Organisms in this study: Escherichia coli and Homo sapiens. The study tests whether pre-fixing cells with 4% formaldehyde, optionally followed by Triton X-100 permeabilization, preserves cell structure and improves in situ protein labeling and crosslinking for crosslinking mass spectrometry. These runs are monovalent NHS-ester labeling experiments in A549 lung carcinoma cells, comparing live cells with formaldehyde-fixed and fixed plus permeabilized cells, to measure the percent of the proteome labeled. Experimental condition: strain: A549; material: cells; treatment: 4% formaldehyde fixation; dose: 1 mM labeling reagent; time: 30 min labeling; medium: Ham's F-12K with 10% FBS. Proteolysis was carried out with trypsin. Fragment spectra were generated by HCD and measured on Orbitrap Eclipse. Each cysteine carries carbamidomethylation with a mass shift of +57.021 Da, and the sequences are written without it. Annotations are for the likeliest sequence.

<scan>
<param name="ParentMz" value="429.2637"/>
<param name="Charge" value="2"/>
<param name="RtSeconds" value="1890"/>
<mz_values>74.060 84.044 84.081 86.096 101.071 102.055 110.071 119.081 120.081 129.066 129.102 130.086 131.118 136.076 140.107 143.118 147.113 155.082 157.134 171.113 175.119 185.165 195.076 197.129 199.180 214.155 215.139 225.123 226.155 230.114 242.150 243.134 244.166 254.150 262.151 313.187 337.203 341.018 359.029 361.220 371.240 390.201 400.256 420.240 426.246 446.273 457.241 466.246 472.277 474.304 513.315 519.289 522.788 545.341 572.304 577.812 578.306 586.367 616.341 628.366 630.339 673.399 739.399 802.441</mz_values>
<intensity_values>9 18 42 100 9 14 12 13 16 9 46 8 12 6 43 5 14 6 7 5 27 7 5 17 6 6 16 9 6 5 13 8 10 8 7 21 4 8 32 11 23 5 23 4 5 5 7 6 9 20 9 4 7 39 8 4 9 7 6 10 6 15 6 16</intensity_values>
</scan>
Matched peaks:
86.096  immonium L/I
101.071  a2
129.066  b2
175.119  y1
262.151  y2
313.187  b3
361.220  y3
474.304  y4
545.341  y5
Shortlist:
1. AGK[Propionyl]AIVSR: 0.90
Molecular formula: C37H68N12O11 | Calculated monoisotopic mass: 856.5131 Da | Precursor error: -0.2 ppm | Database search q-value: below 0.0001 | Protein: Coatomer subunit delta (ARCN1, P48444) | Protein positions: 12-19 | Species: Homo sapiens | Neutral mass: 856.513 Da